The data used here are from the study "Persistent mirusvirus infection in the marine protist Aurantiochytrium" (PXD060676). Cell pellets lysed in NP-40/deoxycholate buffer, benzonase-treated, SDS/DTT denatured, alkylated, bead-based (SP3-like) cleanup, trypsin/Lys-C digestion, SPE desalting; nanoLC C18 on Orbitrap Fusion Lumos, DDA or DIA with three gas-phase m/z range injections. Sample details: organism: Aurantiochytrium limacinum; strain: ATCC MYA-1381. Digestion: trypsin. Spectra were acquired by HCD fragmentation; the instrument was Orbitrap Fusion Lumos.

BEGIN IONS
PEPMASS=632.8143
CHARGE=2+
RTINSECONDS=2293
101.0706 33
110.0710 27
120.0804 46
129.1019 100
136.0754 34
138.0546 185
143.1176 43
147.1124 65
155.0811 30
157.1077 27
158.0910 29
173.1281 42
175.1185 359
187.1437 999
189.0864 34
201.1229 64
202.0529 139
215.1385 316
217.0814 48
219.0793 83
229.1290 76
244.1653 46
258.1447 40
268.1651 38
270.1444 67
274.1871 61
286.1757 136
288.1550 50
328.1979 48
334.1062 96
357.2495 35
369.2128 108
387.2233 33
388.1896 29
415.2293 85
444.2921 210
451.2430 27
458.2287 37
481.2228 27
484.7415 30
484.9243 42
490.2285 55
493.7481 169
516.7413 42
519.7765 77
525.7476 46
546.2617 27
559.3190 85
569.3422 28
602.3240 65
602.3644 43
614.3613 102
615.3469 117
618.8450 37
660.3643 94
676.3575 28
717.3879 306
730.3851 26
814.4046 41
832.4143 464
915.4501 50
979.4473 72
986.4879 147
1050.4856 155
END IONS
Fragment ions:
- 175.1185: y1
- 274.1871: y2
- 444.2921: y4
- 559.3190: y5
- 660.3643: y6
- 717.3879: y7
- 832.4143: y8
- 979.4473: y9
- 490.2285: y9^2
- 1050.4856: y10
- 525.7476: y10^2
- 215.1385: b2
- 286.1757: b3
- 157.1077: y1-H2O
- 158.0910: y1-NH3
- 814.4046: y8-H2O
- 915.4501: y9-CH4SO
- 458.2287: y9-CH4SO^2
- 481.2228: y9-H2O^2
- 986.4879: y10-CH4SO
- 493.7481: y10-CH4SO^2
- 516.7413: y10-H2O^2
- 268.1651: b3-H2O
- 369.2128: b4-CH4SO
- 187.1437: a2
- 189.0864: internal TD-CO
- 217.0814: internal TD
- 219.0793: internal AM(ox)
- 334.1062: internal AM(ox)D
Best candidate: TIAM(ox)DGTDGLVR, probability 99%
Modified residues: oxidation on M4
Precursor mass error: +0.9 ppm
Measured neutral mass: 1263.614 Da